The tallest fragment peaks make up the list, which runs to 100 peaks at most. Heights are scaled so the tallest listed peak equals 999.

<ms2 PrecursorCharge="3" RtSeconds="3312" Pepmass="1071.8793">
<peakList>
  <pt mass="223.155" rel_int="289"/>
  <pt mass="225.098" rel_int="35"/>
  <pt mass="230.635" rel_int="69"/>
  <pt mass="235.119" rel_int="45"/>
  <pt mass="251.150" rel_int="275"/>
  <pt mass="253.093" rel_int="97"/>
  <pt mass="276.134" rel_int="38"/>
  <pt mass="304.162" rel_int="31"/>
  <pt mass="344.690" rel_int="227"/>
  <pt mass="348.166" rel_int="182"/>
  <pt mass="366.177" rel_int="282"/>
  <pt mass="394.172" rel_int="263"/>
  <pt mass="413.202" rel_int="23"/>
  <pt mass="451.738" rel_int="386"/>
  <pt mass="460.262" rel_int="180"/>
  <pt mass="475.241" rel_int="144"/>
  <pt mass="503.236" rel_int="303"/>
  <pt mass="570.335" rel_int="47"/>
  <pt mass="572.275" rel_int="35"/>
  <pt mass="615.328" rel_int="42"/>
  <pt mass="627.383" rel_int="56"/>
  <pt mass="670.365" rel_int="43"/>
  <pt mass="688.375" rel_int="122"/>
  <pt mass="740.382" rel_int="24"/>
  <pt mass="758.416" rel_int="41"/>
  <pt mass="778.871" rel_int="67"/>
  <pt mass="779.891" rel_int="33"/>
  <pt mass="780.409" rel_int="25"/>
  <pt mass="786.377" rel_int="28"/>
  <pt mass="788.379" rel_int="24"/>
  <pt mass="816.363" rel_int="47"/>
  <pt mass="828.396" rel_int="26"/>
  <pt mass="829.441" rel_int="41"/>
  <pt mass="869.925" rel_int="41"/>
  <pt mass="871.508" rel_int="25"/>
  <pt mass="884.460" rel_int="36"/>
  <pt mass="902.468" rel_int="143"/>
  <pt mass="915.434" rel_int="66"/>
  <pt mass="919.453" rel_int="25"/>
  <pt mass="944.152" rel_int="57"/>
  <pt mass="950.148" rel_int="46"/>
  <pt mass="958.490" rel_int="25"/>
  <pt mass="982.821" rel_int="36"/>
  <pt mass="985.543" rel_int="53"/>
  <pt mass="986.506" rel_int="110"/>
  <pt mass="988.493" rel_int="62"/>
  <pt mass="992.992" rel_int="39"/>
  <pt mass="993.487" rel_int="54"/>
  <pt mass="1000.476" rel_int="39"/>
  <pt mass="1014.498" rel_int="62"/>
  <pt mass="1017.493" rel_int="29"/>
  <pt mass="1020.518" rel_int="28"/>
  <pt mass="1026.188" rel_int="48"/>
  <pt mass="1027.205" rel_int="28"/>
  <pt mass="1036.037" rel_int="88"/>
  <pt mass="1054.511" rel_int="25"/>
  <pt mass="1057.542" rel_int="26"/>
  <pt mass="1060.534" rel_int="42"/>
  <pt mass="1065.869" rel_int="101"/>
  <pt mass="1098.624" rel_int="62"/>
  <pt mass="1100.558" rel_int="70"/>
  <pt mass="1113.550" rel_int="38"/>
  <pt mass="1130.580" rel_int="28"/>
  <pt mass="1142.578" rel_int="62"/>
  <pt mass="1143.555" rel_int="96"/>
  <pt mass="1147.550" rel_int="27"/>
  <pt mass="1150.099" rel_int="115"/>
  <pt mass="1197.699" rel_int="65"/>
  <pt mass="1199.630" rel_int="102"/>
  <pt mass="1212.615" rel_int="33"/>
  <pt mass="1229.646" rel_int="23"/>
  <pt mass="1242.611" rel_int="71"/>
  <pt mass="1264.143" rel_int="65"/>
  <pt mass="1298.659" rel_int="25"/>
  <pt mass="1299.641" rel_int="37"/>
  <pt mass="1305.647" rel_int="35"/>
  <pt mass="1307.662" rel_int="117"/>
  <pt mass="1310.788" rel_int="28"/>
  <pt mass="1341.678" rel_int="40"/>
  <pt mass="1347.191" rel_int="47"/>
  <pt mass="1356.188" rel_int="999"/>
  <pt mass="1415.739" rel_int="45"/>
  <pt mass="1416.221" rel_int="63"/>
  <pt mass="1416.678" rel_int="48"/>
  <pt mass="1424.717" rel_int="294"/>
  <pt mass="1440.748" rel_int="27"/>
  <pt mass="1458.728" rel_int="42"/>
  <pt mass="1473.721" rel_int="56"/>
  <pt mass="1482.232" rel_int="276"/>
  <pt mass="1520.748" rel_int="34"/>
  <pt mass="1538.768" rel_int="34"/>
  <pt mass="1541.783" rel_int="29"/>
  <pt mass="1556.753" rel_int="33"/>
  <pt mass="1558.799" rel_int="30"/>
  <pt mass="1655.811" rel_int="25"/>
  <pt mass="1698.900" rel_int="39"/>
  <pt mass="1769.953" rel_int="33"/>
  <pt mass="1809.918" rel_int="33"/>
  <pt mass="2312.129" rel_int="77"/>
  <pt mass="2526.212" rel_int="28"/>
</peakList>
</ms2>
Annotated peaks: 223.155 -> a2 | 225.098 -> int DH-CO | 230.635 -> y3++ | 235.119 -> int HP | 251.150 -> b2 | 253.093 -> int DH | 304.162 -> y2 | 344.690 -> y5++ | 348.166 -> b3-H2O | 366.177 -> b3 | 413.202 -> int PSEV | 451.738 -> y7++ | 460.262 -> y3 | 475.241 -> a4 | 503.236 -> b4 | 572.275 -> b10++ | 615.328 -> y10++ | 670.365 -> y5-H2O | 688.375 -> y5 | 778.871 -> b14++ | 786.377 -> y6-NH3 | 816.363 -> b7 | 829.441 -> y14++ | 869.925 -> b16-H2O++ | 884.460 -> y7-H2O | 902.468 -> y7 | 915.434 -> b8 | 919.453 -> b17-H2O++ | 950.148 -> y25+++ | 986.506 -> y17++ | 988.493 -> y26+++ | 992.992 -> b18++ | 993.487 -> b18++ isotope | 1000.476 -> y8-NH3 | 1014.498 -> b9 | 1017.493 -> y8 | 1026.188 -> y27+++ | 1036.037 -> y18++ | 1065.869 -> p-H2O+++ | 1100.558 -> y19++ | 1113.550 -> y9-NH3 | 1130.580 -> y9 | 1150.099 -> y20++ | 1199.630 -> y21++ | 1212.615 -> y10-NH3 | 1229.646 -> y10 | 1242.611 -> b11 | 1264.143 -> y22++ | 1298.659 -> y23-H2O++ | 1299.641 -> b12 | 1307.662 -> y23++ | 1347.191 -> y24-H2O++ | 1356.188 -> y24++ | 1424.717 -> y25++ | 1473.721 -> y26-NH3++ | 1482.232 -> y26++ | 1538.768 -> y27++ | 1541.783 -> y13-NH3 | 1558.799 -> y13 | 1655.811 -> b15 | 2312.129 -> b21
Ranking:
* HIDHPSEVVEVGQEVTVEVLDVDLDRER | 0.90
Chemical formula: C137H221N39O50 | Bond coverage: 21 of 27 | Protein match: Small ribosomal subunit protein bS1 (rpsA, Q0RPU6) | Position in protein: 282-309 | Protein's organism: Frankia alni | Neutral mass: 3212.616 Da

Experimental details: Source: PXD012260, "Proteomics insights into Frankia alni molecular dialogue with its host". Sample organism: Frankia alni ACN14a. Digestion protease: trypsin. MS used: Q Exactive.